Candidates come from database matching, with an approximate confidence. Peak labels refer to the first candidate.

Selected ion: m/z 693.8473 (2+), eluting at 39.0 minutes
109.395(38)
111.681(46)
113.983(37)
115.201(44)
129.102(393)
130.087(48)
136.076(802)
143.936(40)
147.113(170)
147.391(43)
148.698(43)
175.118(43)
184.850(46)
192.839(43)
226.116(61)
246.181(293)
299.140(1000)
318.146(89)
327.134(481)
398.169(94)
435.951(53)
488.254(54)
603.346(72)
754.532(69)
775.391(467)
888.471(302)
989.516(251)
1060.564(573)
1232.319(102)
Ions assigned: {"y1+": 147.11, "y2+": 246.18, "y5+": 603.35, "y7+": 775.39, "y8+": 888.47, "y9+": 989.52, "y10+": 1060.56, "b2+": 327.13, "b3+": 398.17, "y1-H2O+": 129.10, "y1-NH3+": 130.09, "a2+": 299.14, "immonium Y": 136.08}
Top hit: YYATLGDNKDVK
P(correct): 0.99
PTMs: none; Elemental formula: C62H95N15O21; Error: -1.9 ppm; Matched intensity: 85%; Backbone bonds with an ion: 7 of 11; Residues whose order the peaks leave open: G6-D7, N8-D10

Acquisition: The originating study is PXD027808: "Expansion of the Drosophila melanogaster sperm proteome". The sample was taken from Drosophila melanogaster. The sample: strain: w1118; material: sperm from seminal vesicles; time: 7 days old; medium: cornmeal medium. The peptides result from digestion with trypsin. Acquisition instrument: Q Exactive.